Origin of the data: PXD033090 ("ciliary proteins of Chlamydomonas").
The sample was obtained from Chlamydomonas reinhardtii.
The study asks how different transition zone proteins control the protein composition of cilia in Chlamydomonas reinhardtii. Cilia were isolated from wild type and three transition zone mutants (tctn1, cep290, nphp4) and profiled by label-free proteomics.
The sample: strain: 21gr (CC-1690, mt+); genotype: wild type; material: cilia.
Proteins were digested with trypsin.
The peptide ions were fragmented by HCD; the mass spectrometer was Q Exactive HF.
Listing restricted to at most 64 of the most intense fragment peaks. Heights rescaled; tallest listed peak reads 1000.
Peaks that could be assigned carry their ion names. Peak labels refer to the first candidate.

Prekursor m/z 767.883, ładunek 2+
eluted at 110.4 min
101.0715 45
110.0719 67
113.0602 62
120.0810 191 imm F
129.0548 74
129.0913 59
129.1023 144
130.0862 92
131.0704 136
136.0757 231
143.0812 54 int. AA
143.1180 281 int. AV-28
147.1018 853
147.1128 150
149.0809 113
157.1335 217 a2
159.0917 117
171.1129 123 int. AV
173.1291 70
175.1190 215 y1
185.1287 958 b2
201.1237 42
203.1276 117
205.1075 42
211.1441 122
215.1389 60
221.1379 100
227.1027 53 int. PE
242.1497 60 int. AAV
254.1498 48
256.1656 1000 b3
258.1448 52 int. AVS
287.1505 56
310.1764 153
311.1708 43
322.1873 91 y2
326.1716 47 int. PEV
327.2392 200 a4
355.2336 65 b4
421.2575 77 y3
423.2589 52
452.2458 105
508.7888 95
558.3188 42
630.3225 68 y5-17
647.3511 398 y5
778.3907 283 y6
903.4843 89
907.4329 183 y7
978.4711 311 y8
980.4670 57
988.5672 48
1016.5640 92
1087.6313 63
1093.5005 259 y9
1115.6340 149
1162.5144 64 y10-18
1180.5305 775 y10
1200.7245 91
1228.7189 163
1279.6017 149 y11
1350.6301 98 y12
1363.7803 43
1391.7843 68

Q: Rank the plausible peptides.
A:
1) LAAVSDAEMPEVFR (confidence 99%)

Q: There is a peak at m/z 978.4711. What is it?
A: The ion observed at m/z 978.4711 is y8. It represents the last 8 residues (AEMPEVFR), charge 1+.